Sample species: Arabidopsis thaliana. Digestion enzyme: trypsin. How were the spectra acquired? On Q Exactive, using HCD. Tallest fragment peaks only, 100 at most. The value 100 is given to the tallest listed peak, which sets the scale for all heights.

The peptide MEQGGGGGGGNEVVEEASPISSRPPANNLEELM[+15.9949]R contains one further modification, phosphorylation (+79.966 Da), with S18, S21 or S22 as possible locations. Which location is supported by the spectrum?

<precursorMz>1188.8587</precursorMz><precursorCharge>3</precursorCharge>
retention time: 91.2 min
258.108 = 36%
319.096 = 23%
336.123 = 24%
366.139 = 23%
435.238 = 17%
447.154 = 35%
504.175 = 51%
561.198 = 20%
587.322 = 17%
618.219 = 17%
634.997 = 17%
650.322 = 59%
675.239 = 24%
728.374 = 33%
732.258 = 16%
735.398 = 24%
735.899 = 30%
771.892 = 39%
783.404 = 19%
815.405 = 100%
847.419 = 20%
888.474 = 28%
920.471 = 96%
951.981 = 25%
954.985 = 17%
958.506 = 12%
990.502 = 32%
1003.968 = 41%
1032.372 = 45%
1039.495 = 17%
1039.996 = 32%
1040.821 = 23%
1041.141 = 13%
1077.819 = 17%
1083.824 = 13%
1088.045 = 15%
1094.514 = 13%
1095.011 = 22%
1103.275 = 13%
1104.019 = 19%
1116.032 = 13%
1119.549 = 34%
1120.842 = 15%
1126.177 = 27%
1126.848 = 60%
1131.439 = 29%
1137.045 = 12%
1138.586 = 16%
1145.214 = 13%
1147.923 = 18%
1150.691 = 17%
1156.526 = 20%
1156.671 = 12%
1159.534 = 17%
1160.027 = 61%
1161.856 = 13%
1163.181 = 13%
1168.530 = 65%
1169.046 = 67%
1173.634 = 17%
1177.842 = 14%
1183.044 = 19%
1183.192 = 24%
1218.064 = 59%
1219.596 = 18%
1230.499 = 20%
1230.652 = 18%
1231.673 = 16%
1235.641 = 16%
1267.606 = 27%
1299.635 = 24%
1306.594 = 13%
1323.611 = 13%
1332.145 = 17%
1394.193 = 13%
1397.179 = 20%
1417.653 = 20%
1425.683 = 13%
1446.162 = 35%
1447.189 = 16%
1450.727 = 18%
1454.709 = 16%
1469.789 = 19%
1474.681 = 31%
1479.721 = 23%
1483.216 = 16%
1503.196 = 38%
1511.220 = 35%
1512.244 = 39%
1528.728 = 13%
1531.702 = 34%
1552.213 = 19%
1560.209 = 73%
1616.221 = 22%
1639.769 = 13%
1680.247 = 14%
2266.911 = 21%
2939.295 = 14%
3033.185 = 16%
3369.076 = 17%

The modification sits at S18, so the peptide is MEQGGGGGGGNEVVEEAS[+79.9663]PISSRPPANNLEELM[+15.9949]R. S18, not S21, is consistent with y14(2+) at 815.405 and y16(2+) at 920.471. S18 fits y13(2+) at 771.892, y14(2+) at 815.405 and y16(2+) at 920.471; the alternative, S22, fails to.

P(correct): 99%
Labelled peaks: 258.108 int(EQ); 435.238 y3; 650.322 y11(2+); 728.374 y12(2+); 771.892 y13(2+); 783.404 y14-CH4SO(2+); 815.405 y14(2+); 888.474 y16-CH4SO(2+); 920.471 y16(2+); 954.985 y17-H3PO4(2+); 990.502 y18-H3PO4(2+); 1003.968 y17(2+); 1039.495 y18(2+); 1039.996 y18(2+) isotope; 1095.011 y19-H2O(2+); 1104.019 y19(2+); 1119.549 y20-H3PO4(2+); 1138.586 y10-CH4SO; 1159.534 y20-H2O(2+); 1160.027 y20-NH3(2+); 1168.530 y20(2+); 1183.192 precursor-NH3(3+); 1218.064 y21(2+); 1235.641 y11-CH4SO; 1267.606 y22(2+); 1299.635 y11; 1323.611 y23-NH3(2+); 1332.145 y23(2+); 1397.179 y26-H3PO4(2+); 1417.653 y25(2+); 1425.683 y27-H3PO4(2+); 1446.162 y26(2+); 1474.681 y27(2+); 1503.196 y28(2+); 1511.220 y30-H3PO4(2+); 1531.702 y29(2+); 1560.209 y30(2+)